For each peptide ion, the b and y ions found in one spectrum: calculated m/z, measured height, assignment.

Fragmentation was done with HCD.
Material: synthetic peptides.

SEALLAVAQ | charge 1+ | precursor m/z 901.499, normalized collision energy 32
147.076 (15%) (y(1)), 217.082 (22%) (b(2))
218.114 (30%) (y(2)), 288.119 (100%) (b(3))
317.182 (6%) (y(3)), 388.219 (4%) (y(4))
401.203 (58%) (b(4)), 514.287 (33%) (b(5))
585.324 (45%) (b(6)), 684.393 (7%) (b(7))

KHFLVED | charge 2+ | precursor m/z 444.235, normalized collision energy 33
134.045 (100%) (y(1)), 263.087 (24%) (y(2))
263.660 (8%) (b(4)++), 266.161 (48%) (b(2))
313.195 (10%) (b(5)++), 362.156 (6%) (y(3))
377.716 (8%) (b(6)++), 413.230 (24%) (b(3))
526.314 (32%) (b(4)), 625.382 (26%) (b(5))
754.425 (6%) (b(6))

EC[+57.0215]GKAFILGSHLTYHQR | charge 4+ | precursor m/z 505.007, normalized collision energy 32
175.119 (20%) (y(1)), 290.081 (4%) (b(2))
303.178 (14%) (y(2)), 347.846 (3%) (y(8)+++)
352.677 (4%) (y(5)++), 366.853 (5%) (y(9)+++)
404.548 (9%) (y(10)+++), 409.219 (4%) (y(6)++)
440.236 (16%) (y(3)), 460.239 (4%) (b(8)++)
477.749 (28%) (y(7)++), 491.265 (3%) (y(12)+++)
521.265 (10%) (y(8)++), 532.266 (8%) (b(10)++)
549.776 (85%) (y(9)++), 576.650 (7%) (y(15)+++)
603.300 (18%) (y(4)), 606.318 (100%) (y(10)++)
629.993 (7%) (y(16)+++), 662.860 (17%) (y(11)++)
693.302 (7%) (b(6)), 704.347 (47%) (y(5))
736.394 (5%) (y(12)++), 771.912 (10%) (y(13)++)
789.393 (8%) (b(14)++), 806.387 (8%) (b(7))
817.432 (37%) (y(6))

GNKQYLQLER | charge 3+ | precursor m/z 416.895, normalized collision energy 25
172.072 (4%) (b(2)), 175.119 (15%) (y(1))
209.126 (3%) (y(3)++), 273.156 (3%) (y(4)++)
296.148 (2%) (b(5)++), 300.167 (4%) (b(3))
304.162 (18%) (y(2)), 329.698 (3%) (y(5)++)
352.690 (4%) (b(6)++), 411.229 (1%) (y(6)++)
416.719 (2%) (b(7)++), 417.246 (86%) (y(3))
428.225 (8%) (b(4)), 539.306 (15%) (y(8)++)
545.304 (100%) (y(4)), 591.289 (30%) (b(5))
658.388 (8%) (y(5)), 704.373 (7%) (b(6))
821.452 (3%) (y(6)), 832.431 (1%) (b(7))
949.510 (1%) (y(7))

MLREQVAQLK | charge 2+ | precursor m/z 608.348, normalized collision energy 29
147.113 (52%) (y(1)), 260.197 (39%) (y(2))
379.205 (10%) (b(6)++), 388.255 (8%) (y(3))
401.233 (4%) (b(3)), 414.723 (8%) (b(7)++)
459.293 (14%) (y(4)), 478.753 (17%) (b(8)++)
658.334 (13%) (b(5)), 757.403 (34%) (b(6))
815.462 (7%) (y(7)), 828.440 (57%) (b(7))
956.498 (100%) (b(8)), 1069.582 (50%) (b(9))